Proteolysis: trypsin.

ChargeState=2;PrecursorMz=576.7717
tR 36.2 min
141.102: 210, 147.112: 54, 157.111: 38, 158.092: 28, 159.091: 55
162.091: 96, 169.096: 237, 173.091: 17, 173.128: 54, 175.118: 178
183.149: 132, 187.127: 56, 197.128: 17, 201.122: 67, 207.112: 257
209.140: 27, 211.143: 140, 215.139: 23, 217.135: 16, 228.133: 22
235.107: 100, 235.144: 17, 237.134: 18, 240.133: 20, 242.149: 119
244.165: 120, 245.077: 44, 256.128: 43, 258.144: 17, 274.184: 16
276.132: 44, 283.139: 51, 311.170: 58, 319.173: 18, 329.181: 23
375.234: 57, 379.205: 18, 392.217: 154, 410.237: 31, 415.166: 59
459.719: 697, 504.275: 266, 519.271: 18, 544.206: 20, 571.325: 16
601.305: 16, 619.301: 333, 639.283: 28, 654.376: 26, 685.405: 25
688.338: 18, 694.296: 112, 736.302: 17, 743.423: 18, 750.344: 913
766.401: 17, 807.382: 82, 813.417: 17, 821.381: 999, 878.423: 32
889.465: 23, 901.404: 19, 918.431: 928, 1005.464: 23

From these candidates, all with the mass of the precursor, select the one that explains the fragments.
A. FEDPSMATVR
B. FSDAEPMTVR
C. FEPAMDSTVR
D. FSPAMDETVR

Answer D: FSPAMDETVR. Looking at matched b and y ions, we get 4 for A, 7 for B, 4 for C and 11 for D.

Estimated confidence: confident
Assigned peaks: {"y1": 175.12, "y2": 274.18, "y3": 375.23, "y4": 504.28, "y5": 619.30, "y6": 750.34, "y7": 821.38, "y8": 918.43, "y8^2+": 459.72, "y9": 1005.46, "b2": 235.11, "y1-17": 158.09, "y8-17": 901.40, "a2": 207.11, "int(PA-28)": 141.10, "int(PA)": 169.10, "int(TV-28)": 173.13, "int(TV)": 201.12, "int(DE)": 245.08, "int(SPA)": 256.13, "int(PAMD)": 415.17, "int(PAMDE)": 544.21}